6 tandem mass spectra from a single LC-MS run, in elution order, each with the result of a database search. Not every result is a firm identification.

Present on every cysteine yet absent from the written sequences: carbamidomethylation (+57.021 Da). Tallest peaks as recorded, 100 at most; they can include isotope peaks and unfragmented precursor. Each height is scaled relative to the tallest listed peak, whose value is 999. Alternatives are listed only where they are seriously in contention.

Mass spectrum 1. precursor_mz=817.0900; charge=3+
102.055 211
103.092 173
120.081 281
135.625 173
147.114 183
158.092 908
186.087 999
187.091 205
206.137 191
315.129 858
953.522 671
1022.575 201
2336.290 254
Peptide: NAELDPVTTEEQVLDVKGYLSK via the M+1 peak
Confidence in the match: 0.60
Fragment ions:
mz,ion
102.055,Imm-E
147.114,y1+
158.092,a2+
186.087,b2+
187.091,b2+ 13C
315.129,b3+
953.522,y17++
1022.575,y9+

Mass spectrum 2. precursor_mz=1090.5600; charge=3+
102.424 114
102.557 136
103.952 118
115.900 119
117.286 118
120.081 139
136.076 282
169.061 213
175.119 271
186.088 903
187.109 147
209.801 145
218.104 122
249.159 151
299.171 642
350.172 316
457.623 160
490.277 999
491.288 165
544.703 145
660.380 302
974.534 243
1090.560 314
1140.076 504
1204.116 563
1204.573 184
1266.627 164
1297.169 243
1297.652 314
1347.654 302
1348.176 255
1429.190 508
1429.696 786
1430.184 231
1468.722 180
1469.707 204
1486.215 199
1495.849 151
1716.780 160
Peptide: GQIIYTWQGANATRDELTTSAFLTVQLDR via the M+1 peak
Confidence in the match: 0.90
Elemental formula: C144H226N40O47
Fragment ions:
mz,ion
120.081,Imm-F
136.076,Imm-Y
169.061,b2-NH3+
175.119,y1+
186.088,b2+
299.171,b3+
491.288,internal IIYT
974.534,y8-NH3+
1140.076,y21++
1204.116,y22++
1204.573,b22-NH3++
1297.169,y23++
1347.654,y24++
1429.190,y25++
1429.696,y25++ 13C

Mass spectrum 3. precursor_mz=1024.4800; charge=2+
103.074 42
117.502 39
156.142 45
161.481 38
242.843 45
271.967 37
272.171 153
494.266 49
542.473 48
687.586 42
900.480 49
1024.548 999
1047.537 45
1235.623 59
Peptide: EMEQFFSTFGELTVEPR via the M+1 peak
Confidence in the match: 0.90
Elemental formula: C92H135N21O30S
Fragment ions:
mz,ion
272.171,y2+
900.480,y8+
1047.537,y9+
1235.623,y11+

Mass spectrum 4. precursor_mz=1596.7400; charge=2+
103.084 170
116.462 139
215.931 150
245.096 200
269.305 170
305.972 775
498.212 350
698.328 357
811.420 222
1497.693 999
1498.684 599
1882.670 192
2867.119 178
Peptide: TVPM[+15.9949]INQGSYSENSGIPSMEELISIYCR via the M+1 peak
Confidence in the match: 0.45
Also possible: TVPM[+15.9949]IN[+0.9840]QGSYSENSGIPSMEELISIYCR [0.05]; TVPM[+15.9949]INQGSYSEN[+0.9840]SGIPSMEELISIYCR [0.05]
Fragment ions, taking the likeliest candidate:
mz,ion
245.096,internal PM[+15.9949]
498.212,y3+
698.328,y5+
811.420,y6+
1497.693,y12+
1498.684,y12+ 13C

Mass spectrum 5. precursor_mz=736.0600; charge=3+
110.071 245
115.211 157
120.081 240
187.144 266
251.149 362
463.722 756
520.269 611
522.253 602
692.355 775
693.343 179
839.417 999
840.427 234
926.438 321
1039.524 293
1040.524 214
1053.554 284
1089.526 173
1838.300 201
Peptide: HLKEAMTDIITLFGLSSNSK via the M+1 peak
Confidence in the match: 0.90
Elemental formula: C97H161N25O31S
Fragment ions:
mz,ion
110.071,Imm-H
120.081,Imm-F
251.149,b2+
463.722,b8++
520.269,b9++
522.253,y5+
692.355,y7+
693.343,b6-NH3+
839.417,y8+
840.427,y8+ 13C
926.438,b8+
1039.524,b9+
1040.524,b9+ 13C
1053.554,y10+

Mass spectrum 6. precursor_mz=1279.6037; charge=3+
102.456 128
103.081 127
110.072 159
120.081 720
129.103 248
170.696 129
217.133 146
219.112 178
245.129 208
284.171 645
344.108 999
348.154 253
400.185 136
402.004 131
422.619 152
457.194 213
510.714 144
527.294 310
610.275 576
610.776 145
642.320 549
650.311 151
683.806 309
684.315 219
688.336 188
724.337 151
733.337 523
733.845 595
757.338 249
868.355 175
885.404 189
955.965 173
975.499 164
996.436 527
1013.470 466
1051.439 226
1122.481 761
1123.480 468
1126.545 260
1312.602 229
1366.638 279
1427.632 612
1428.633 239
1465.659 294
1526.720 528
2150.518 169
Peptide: [+42.0106]-EGDLSTKYDAPFVFAEVNADVVDWIQQDDGSVHK
Confidence in the match: 0.85
Elemental formula: C171H250N42O59
Fragment ions:
mz,ion
110.072,Imm-H
120.081,Imm-F
129.103,y1-H2O+
217.133,internal PF-CO
219.112,internal FA
245.129,internal PF
284.171,y2+
344.108,b3+
348.154,internal FAE
457.194,b4+
527.294,y5+
610.275,b11++
610.776,b11++ 13C
642.320,y6+
683.806,b12++
724.337,b13-H2O++
733.337,b13++
733.845,b13++ 13C
757.338,y7+
885.404,y8+
996.436,y9-NH3+
1013.470,y9+
1051.439,b9+
1122.481,b10+
1123.480,b10+ 13C
1126.545,y10+
1312.602,y11+
1366.638,b12+
1427.632,y12+
1428.633,y12+ 13C
1465.659,b13+
1526.720,y13+

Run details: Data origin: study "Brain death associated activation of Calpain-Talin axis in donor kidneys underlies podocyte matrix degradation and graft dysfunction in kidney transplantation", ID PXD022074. Organism: Homo sapiens. Sample details: run type: fraction series; material: kidney cortex biopsy, pooled; fraction: gel slice 09. The protease used was trypsin. Spectra were acquired on Q Exactive HF.